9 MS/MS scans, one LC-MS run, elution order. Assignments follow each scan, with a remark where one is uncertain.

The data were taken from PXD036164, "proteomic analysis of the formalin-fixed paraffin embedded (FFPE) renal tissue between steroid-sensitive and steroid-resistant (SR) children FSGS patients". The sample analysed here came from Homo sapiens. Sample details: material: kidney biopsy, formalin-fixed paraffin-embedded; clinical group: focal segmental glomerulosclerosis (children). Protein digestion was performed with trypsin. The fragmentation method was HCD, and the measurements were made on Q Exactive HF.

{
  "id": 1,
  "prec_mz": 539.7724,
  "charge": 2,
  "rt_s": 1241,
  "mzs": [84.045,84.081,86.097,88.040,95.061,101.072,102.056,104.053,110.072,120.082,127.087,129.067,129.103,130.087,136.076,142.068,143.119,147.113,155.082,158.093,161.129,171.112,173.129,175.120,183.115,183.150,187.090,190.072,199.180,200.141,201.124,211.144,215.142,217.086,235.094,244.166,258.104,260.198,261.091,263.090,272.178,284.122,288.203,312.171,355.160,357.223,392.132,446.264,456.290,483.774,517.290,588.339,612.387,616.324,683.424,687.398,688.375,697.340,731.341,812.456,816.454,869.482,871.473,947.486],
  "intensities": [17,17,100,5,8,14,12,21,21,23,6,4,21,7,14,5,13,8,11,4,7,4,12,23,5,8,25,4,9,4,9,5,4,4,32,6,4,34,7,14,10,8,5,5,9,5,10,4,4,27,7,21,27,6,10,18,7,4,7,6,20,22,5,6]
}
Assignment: unassigned

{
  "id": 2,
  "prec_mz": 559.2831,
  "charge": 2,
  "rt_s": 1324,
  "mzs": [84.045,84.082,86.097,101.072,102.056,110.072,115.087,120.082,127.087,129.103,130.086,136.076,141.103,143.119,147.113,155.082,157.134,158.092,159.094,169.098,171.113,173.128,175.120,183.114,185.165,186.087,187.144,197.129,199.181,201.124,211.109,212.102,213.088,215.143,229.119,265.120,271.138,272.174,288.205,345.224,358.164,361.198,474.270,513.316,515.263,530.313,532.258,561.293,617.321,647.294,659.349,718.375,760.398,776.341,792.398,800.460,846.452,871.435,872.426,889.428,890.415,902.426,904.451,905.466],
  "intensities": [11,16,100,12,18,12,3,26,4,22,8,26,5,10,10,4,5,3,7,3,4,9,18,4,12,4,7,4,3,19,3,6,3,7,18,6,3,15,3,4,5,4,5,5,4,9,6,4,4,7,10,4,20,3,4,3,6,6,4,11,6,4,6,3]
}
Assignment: [+27.9949]-SLETENAGLR (0.80); or S[+27.9949]LETENAGLR (0.05)
Matched peaks, assuming the first: imm L/I at 86.097; y7 at 760.398; a2 at 201.124; y1 at 175.120; imm E at 102.056; b2 at 229.119; y8 at 889.428; imm E-H2O at 84.045; y6 at 659.349; y5 at 530.313; y8-H2O at 871.435; b3 at 358.164; y8-NH3 at 872.426; y3 at 345.224; y1-NH3 at 158.092; b2-H2O at 211.109; y2 at 288.205

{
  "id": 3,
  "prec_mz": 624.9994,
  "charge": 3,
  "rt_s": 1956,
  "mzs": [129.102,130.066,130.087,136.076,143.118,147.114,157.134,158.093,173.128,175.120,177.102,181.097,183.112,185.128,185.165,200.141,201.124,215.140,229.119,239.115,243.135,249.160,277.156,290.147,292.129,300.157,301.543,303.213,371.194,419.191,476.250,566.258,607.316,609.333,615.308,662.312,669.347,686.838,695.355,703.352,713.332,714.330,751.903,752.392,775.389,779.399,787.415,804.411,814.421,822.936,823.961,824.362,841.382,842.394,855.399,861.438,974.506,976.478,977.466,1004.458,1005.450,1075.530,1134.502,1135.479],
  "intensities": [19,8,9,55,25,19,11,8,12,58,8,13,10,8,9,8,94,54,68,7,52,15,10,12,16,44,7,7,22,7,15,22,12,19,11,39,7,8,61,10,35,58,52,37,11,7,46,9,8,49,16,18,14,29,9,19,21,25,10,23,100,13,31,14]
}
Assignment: DLAALGDK[+14.0157]VNSLGETAER (0.85)
Matched peaks: a2 at 201.124; b2 at 229.119; y13++ at 695.355; y1 at 175.120; y14++ at 751.903; y16++ at 822.936; y15++ at 787.415; b3 at 300.157; y6 at 662.312; y9 at 976.478; b4 at 371.194; y11++ at 609.333; y4 at 476.250; y7 at 775.389; internal LA-CO at 157.134; y13-NH3++ at 686.838; internal LA at 185.128; y1-NH3 at 158.093; y16-NH3++ at 814.421

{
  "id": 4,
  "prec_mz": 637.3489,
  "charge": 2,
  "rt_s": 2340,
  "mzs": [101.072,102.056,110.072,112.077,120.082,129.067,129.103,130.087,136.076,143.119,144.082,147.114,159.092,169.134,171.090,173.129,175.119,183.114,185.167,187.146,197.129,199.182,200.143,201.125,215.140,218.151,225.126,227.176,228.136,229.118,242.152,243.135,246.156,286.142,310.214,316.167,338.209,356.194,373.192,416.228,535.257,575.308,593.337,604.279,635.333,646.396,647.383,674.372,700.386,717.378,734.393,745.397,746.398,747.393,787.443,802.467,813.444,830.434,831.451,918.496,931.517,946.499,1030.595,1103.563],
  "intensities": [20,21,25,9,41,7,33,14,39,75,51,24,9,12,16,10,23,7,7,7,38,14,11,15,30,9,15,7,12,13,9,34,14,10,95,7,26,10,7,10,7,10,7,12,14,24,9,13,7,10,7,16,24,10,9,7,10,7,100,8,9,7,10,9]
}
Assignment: [+57.0215]-LGQMLVEDIAK (0.70)
Matched peaks: a1 at 143.119; y1-H2O at 129.103; y1 at 147.114; imm E at 102.056; imm Q at 101.072; y2-NH3 at 201.125; y1-NH3 at 130.087; y6 at 674.372; b2 at 228.136; a2 at 200.143; y5 at 575.308; b3 at 356.194; y10 at 1103.563; y7 at 787.443; y2 at 218.151; y8 at 918.496

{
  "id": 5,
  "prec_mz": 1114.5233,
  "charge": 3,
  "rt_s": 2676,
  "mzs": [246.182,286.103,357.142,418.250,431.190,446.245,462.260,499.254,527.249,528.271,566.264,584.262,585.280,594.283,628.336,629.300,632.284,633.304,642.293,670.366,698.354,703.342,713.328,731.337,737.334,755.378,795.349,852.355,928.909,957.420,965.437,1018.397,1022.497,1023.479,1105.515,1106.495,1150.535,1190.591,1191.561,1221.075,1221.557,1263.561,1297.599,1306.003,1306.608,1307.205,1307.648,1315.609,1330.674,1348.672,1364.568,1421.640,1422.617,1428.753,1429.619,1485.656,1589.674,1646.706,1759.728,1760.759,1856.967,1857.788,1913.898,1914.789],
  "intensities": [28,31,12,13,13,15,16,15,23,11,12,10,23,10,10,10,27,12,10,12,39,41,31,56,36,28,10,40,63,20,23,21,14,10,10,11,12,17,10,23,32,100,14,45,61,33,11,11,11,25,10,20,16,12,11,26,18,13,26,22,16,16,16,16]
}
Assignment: GFP[+15.9949]GDAGLP[+15.9949]GPP[+15.9949]GFLGPP[+15.9949]GPAGTP[+15.9949]GQIDC[+57.0215]DTDVK (0.30)
Matched peaks: y11 at 1263.561; y18++ at 928.909; b8 at 731.337; a8 at 703.342; y7 at 852.355; internal P[+15.9949]GD at 286.103; b8-H2O at 713.328; y2 at 246.182; y11++ at 632.284; y24++ at 1221.075; internal P[+15.9949]GQID at 527.249; y8 at 965.437; y13 at 1421.640; y19++ at 957.420; y19 at 1913.898; y4 at 462.260; b14-H2O at 1297.599; y16 at 1646.706; b13-H2O at 1150.535; internal P[+15.9949]GDA at 357.142; b14 at 1315.609; y15++ at 795.349

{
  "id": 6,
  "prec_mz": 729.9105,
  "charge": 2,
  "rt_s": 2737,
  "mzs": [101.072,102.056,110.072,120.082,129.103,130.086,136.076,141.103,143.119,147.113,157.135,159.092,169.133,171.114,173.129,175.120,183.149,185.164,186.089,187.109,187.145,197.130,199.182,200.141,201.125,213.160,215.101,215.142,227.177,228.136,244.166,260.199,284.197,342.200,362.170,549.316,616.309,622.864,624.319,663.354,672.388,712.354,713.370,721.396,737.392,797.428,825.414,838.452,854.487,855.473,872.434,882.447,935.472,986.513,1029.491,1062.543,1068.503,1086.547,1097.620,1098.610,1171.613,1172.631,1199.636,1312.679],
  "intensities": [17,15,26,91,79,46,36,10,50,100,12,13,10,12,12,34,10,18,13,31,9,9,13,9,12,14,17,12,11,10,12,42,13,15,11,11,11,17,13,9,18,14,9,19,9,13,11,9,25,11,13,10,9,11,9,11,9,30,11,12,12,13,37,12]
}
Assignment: DVFTK[+14.0157]GYGFGLIK (0.90)
Matched peaks: y1 at 147.113; imm F at 120.082; y1-H2O at 129.103; internal GL-CO at 143.119; y1-NH3 at 130.086; y2 at 260.199; imm Y at 136.076; a2 at 187.109; b10 at 1086.547; y8 at 854.487; precursor-NH3++ at 721.396; y12++ at 672.388; y11++ at 622.864; b2 at 215.101; internal LI-CO at 199.182; internal GLI at 284.197; internal TK[+14.0157] at 244.166; b12 at 1312.679; internal GL at 171.114; y10++ at 549.316; internal LI at 227.177; b7 at 825.414; y10 at 1097.620; b3 at 362.170; b8 at 882.447; internal K[+14.0157]G at 200.141; b9 at 1029.491; b10-H2O at 1068.503

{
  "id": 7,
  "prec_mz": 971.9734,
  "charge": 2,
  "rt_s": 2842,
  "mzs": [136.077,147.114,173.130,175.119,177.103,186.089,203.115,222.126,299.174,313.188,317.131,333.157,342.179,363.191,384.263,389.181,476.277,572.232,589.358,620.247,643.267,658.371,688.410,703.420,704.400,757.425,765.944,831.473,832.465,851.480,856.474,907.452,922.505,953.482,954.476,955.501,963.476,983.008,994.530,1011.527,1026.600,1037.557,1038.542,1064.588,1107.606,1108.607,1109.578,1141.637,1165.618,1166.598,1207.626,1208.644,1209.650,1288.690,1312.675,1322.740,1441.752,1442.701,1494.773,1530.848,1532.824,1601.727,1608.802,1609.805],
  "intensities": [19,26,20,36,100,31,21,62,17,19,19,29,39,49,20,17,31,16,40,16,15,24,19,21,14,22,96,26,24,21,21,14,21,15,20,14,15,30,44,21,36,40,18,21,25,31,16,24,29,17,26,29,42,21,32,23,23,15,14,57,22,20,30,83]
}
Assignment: GQK[+27.9949]C[+57.0215]EFQDAYVLLSEK (0.90)
Matched peaks: y3 at 363.191; y9 at 1037.557; y5 at 589.358; b3 at 342.179; y11 at 1312.675; y4 at 476.277; b2 at 186.089; y10 at 1165.618; y1 at 147.114; y12 at 1441.752; y7 at 851.480; imm Y at 136.077

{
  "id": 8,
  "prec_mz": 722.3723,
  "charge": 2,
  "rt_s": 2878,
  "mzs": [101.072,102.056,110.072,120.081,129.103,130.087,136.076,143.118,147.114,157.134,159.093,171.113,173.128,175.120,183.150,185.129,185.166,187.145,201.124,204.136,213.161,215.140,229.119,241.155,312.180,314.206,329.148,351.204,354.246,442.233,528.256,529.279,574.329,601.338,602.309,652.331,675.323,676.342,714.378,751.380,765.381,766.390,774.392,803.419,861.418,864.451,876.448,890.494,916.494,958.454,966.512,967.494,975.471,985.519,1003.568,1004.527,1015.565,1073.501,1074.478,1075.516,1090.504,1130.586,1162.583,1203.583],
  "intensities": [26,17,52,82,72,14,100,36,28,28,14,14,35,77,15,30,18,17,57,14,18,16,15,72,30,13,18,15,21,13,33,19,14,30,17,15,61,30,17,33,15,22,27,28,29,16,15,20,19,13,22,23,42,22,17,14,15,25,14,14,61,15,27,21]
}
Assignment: [+27.9949]-IVLDNSVFSEHR (0.85)
Matched peaks: imm F at 120.081; y1 at 175.120; b2 at 241.155; y5 at 675.323; y9 at 1090.504; imm H at 110.072; y8 at 975.471; y4 at 528.256; y2 at 312.180; y7 at 861.418; y6 at 774.392; b9-H2O at 985.519; y10 at 1203.583; b3 at 354.246; b8 at 916.494; a2 at 213.161; imm E at 102.056; b6-H2O at 652.331; y8-NH3 at 958.454; internal VLDN at 442.233

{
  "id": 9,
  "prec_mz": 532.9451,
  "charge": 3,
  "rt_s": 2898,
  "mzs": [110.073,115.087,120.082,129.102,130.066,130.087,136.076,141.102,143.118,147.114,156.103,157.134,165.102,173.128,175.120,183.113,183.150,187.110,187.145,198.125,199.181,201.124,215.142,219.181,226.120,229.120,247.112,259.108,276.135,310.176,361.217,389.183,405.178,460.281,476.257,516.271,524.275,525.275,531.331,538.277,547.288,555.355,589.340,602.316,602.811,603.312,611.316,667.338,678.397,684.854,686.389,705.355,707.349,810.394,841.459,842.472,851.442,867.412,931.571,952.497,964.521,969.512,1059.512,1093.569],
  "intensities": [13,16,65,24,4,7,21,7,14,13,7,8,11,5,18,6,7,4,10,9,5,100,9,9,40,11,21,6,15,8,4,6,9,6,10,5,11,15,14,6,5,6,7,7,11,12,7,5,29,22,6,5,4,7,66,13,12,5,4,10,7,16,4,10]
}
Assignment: DIFQEIFDK[+14.0157]HYK (0.85)
Matched peaks: a2 at 201.124; imm F at 120.082; y1-H2O at 129.102; y10++ at 684.854; imm Y at 136.076; y1 at 147.114; imm H at 110.073; y9-NH3++ isotope at 603.312; y6 at 851.442; y9-NH3++ at 602.811; b2 at 229.120; y8 at 1093.569; internal FQE at 405.178; y2 at 310.176; y9++ at 611.316; y4 at 589.340; y1-NH3 at 130.087; y7 at 964.521; y9-H2O++ at 602.316; y8-H2O++ at 538.277; y8++ at 547.288